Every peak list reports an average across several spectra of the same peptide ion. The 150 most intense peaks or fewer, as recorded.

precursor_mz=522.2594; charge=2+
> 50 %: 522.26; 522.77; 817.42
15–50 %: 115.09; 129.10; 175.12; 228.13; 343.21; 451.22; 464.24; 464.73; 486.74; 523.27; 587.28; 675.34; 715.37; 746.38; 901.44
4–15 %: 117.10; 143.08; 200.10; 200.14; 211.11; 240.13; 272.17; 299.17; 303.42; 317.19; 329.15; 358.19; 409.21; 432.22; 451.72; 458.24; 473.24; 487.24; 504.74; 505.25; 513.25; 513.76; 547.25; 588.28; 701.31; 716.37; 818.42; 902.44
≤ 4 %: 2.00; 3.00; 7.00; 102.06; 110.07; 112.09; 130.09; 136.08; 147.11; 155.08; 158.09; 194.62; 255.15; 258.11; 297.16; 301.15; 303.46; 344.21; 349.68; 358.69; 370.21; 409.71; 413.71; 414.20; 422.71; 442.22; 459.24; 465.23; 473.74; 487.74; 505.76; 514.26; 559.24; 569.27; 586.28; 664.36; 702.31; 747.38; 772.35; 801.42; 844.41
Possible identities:
  AAGEKEDAPR [99%]
Mods: none; Formula: C42H70N14O17; Calculated mass: 1042.5043 Da; Backbone bonds with an ion: 9 of 9; Residues whose order the peaks leave open: none
Ion assignments: imm. E (102.06) | imm. R-NH3 (112.09) | a(2) (115.09) | b(2) (143.08) | y(1)-NH3 (158.09) | y(1) (175.12) | b(3) (200.10) | y(2)-NH3 (255.15) | internal-AGE (258.11) | y(2) (272.17) | a(4) (301.15) | b(4) (329.15) | y(3) (343.21) | y(3) isotope (344.21) | y(6)-NH3^2+ (349.68) | y(6)^2+ (358.19) | y(6)^2+ isotope (358.69) | y(7)-H2O^2+ (413.71) | y(7)-H2O^2+ isotope (414.20) | y(7)^2+ (422.71) | y(8)-H2O^2+ (442.22) | y(8)^2+ (451.22) | y(8)^2+ isotope (451.72) | y(4) (458.24) | y(4) isotope (459.24) | y(9)^2+ (486.74) | y(9)^2+ isotope (487.24) | y(9)^2+ 2nd isotope (487.74) | p-H2O^2+ (513.25) | p-H2O^2+ isotope (513.76) | p-H2O^2+ 2nd isotope (514.26) | p^2+ (522.26) | p^2+ isotope (522.77) | p^2+ 2nd isotope (523.27) | b(6) (586.28) | y(5) (587.28) | y(5) isotope (588.28) | b(7) (701.31) | b(7) isotope (702.31) | y(6) (715.37) | y(6) isotope (716.37) | b(8) (772.35) | y(7) (844.41) | y(8) (901.44) | y(8) isotope (902.44)

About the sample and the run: organism=Escherichia coli. Fragmentation method: HCD.